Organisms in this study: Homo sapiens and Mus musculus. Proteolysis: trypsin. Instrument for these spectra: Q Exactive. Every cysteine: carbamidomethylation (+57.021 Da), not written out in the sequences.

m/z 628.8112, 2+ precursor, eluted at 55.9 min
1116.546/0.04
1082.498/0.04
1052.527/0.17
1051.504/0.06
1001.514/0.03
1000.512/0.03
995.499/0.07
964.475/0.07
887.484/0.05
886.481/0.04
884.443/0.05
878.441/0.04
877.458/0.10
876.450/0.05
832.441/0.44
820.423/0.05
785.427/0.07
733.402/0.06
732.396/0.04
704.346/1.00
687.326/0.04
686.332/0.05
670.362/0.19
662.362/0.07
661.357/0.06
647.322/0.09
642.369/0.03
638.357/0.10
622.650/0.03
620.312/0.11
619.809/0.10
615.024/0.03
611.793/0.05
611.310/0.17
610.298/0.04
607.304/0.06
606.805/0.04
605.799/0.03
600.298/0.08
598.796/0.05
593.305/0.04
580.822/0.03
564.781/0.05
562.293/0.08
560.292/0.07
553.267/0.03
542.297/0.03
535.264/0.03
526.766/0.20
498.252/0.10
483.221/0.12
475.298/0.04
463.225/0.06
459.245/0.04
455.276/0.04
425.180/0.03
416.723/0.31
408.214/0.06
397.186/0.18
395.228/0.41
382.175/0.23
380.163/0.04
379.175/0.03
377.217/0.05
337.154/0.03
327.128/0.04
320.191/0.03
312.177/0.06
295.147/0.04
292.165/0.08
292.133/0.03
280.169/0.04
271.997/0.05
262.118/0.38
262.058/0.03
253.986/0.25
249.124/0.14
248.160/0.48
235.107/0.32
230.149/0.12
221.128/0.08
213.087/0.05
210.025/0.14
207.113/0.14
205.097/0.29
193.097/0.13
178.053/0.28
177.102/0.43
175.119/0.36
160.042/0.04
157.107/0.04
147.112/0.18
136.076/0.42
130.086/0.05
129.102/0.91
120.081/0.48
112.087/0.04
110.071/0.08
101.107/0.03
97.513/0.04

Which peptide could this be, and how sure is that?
{"GFGYKGSTFHR": "99%"}

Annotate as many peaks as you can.
  175.12 y1
  312.18 y2
  459.25 y3
  560.29 y4
  647.32 y5
  704.35 y6
  832.44 y7
  416.72 y7++
  995.50 y8
  498.25 y8++
  1052.53 y9
  526.77 y9++
  600.30 y10++
  205.10 b2
  262.12 b3
  425.18 b4
  553.27 b5
  610.30 b6
  1082.50 b10
  157.11 y1-H2O
  295.15 y2-NH3
  686.33 y6-H2O
  687.33 y6-NH3
  408.21 y7-NH3++
  535.26 b5-H2O
  177.10 a2
  397.19 a4
  619.81 precursor-H2O++
  221.13 internal TF-CO
  249.12 internal TF
  292.17 internal YK
  101.11 Imm-K
  110.07 Imm-H
  112.09 Imm-R-NH3
  120.08 Imm-F
  136.08 Imm-Y
  620.31 precursor-H2O++ M+1

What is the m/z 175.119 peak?
The peak at m/z 175.119 is y1: the last residue (R), charge 1+.

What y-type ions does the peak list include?
y1, y2, y3, y4, y5, y6, y7, y8, y9 and y10.

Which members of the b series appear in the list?
b2, b3, b4, b5, b6 and b10.

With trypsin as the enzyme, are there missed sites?
1 found, after K5.